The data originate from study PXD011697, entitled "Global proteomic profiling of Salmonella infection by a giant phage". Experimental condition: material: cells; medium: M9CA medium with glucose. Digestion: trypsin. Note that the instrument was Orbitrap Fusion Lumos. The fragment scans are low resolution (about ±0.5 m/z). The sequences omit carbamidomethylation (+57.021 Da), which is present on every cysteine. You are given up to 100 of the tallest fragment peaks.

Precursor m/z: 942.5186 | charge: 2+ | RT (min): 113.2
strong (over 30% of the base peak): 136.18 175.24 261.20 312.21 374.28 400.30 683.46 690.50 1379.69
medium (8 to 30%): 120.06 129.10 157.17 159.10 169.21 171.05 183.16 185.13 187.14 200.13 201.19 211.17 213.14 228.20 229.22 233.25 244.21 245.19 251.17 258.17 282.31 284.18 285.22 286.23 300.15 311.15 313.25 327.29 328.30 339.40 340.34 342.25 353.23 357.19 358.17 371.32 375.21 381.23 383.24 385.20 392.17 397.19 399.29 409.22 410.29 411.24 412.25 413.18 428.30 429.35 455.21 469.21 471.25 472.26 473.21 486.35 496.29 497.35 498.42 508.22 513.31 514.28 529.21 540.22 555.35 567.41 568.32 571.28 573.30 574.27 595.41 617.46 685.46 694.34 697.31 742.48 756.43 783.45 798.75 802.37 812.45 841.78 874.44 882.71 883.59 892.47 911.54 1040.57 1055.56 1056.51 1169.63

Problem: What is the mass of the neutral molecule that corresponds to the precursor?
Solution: 1883.023 Da, i.e. (m/z − 1.00728) × 2.

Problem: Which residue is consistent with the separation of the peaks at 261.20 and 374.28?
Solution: The difference is 113.08, which corresponds to leucine or isoleucine (L/I), residue mass 113.08.

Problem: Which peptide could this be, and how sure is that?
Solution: LFLMPLEEVEGILPGAR
Certainty: 99%
Lower-ranked matches: nothing close

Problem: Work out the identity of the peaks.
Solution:
120.06	immonium F
157.17	y1-H2O
175.24	y1
228.20	y2-H2O
233.25	a2
261.20	b2
285.22	y3-H2O
374.28	b3
375.21	b3 13C
383.24	y4-NH3
400.30	y4
496.29	y5-NH3
513.31	y5
683.46	y7
690.50	y13^2+
812.45	y8
911.54	y9
1040.57	y10
1169.63	y11
1379.69	y13

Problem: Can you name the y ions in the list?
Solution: y1, y4, y5, y7, y8, y9, y10, y11 and y13.

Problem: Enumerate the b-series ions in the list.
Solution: b2 and b3.

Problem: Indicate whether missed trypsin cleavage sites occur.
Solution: No site was missed.

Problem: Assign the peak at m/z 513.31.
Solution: What appears at m/z 513.31 is y5, namely the last 5 residues (LPGAR), charge 1+.